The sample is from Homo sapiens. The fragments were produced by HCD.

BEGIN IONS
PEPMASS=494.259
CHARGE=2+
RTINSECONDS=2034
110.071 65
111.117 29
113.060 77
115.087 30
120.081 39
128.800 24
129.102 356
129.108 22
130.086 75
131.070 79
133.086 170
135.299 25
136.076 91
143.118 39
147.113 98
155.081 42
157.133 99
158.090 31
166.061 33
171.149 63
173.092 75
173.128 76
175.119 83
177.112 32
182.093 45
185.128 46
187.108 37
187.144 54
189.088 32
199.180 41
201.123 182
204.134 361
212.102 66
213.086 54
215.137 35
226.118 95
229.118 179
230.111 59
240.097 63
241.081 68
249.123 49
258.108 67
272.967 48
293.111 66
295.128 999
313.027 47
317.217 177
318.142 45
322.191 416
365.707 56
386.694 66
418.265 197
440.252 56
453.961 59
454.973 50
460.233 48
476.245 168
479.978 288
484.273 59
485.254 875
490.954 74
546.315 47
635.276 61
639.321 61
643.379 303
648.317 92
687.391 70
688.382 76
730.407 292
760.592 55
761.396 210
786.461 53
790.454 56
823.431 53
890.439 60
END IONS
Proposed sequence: QESPQTLGK
Posterior probability: 99%
Not ruled out: nothing close
Modified residues: none; Monoisotopic mass: 986.5033 Da; Bond coverage: 6 of 8; Neutral mass: 986.503 Da
Ion assignments: 485.254 -> parent-H2O^2; 322.191 -> y6^2; 204.134 -> y2; 129.102 -> y1-H2O; 643.379 -> y6; 730.407 -> y7; 418.265 -> y4; 201.123 -> y4-NH3^2; 317.217 -> y3; 147.113 -> y1; 130.086 -> y1-NH3; 241.081 -> b2-NH3; 258.108 -> b2; 240.097 -> b2-H2O; 230.111 -> a2; 365.707 -> y7^2; 440.252 -> int PQTL; 187.108 -> y2-NH3